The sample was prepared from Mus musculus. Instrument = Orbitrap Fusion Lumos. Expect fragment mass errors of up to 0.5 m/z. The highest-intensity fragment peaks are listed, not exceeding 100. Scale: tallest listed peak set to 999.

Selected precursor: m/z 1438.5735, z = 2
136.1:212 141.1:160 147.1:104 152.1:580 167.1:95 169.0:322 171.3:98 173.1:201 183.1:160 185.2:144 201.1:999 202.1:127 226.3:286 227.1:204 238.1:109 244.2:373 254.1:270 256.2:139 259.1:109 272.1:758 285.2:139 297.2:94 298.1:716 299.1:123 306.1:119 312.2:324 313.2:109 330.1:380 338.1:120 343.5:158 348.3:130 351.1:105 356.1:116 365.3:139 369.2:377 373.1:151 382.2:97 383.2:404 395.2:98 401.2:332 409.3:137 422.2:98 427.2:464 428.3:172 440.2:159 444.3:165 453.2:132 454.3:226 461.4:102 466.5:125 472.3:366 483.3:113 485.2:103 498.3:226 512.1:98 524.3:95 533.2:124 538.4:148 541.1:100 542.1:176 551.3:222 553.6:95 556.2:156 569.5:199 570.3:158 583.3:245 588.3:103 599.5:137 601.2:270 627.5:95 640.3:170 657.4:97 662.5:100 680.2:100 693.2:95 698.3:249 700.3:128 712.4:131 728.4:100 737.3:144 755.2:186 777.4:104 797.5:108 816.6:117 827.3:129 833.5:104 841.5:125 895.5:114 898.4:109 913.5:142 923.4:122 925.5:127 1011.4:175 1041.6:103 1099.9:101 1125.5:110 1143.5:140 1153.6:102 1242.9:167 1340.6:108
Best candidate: EAAEAEPAEPSSPAAEAEGASAS(ph)STSS(ph)PK
Posterior probability: 0.60
Also possible: EAAEAEPAEPSSPAAEAEGAS(ph)ASSTSS(ph)PK - 0.20; EAAEAEPAEPSS(ph)PAAEAEGASASSTSS(ph)PK - 0.05
Too few site-determining ions to place the modification firmly.
Peak identities, taking the likeliest candidate:
* 147.1 = y1
* 173.1 = a2
* 183.1 = b2-H2O
* 201.1 = b2
* 244.2 = y2 or a3
* 254.1 = b3-H2O
* 272.1 = b3
* 373.1 = a4
* 383.2 = b4-H2O
* 401.2 = b4
* 444.3 = a5
* 454.3 = b5-H2O
* 472.3 = b5
* 498.3 = y4
* 583.3 = b6-H2O
* 588.3 = y6-H3PO4
* 601.2 = b6
* 680.2 = b7-H2O
* 698.3 = b7
* 755.2 = y7-H3PO4
* 898.4 = b9
* 913.5 = y9-H3PO4
* 1011.4 = y9